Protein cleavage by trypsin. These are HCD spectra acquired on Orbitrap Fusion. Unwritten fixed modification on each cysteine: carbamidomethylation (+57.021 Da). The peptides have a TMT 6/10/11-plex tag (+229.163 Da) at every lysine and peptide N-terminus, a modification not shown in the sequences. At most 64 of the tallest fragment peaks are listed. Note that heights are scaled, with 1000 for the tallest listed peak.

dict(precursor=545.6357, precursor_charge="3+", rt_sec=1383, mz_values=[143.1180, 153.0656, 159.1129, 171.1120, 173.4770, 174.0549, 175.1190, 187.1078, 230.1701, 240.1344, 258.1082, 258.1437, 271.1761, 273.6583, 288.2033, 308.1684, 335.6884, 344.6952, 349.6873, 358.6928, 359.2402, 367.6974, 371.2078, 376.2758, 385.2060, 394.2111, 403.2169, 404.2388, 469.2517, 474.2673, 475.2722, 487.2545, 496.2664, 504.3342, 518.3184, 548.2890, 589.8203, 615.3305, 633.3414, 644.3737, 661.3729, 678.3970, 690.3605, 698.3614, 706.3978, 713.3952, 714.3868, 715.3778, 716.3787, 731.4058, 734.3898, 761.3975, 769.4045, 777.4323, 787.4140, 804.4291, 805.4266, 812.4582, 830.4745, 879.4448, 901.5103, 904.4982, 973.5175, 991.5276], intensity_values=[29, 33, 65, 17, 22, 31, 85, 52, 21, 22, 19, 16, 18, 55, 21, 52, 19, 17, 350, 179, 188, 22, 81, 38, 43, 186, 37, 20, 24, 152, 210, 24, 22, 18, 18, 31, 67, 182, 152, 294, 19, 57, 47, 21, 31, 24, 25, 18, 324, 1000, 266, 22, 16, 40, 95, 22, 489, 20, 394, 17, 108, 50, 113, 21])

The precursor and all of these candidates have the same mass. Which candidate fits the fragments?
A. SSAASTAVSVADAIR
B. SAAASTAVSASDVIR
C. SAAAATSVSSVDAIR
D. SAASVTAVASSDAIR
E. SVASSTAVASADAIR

Choose A, SSAASTAVSVADAIR.

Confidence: 99%
Peak annotations: [(143.12, "int AV-CO"), (159.11, "int VS-CO"), (171.11, "int AV"), (175.12, "y1"), (187.11, "int VS"), (230.17, "tag ion"), (240.13, "int AVS-H2O"), (258.11, "int ADA"), (258.14, "int AVS"), (271.18, "y2-NH3"), (288.20, "y2"), (359.24, "y3"), (404.24, "b2"), (474.27, "y4"), (475.27, "b3"), (615.33, "b5-H2O"), (633.34, "b5"), (644.37, "y6"), (706.40, "a6"), (713.40, "y7-H2O"), (716.38, "b6-H2O"), (731.41, "y7"), (734.39, "b6"), (777.43, "a7"), (787.41, "b7-H2O"), (805.43, "b7"), (812.46, "y8-H2O"), (830.47, "y8"), (901.51, "y9"), (904.50, "b8"), (973.52, "b9-H2O"), (991.53, "b9")]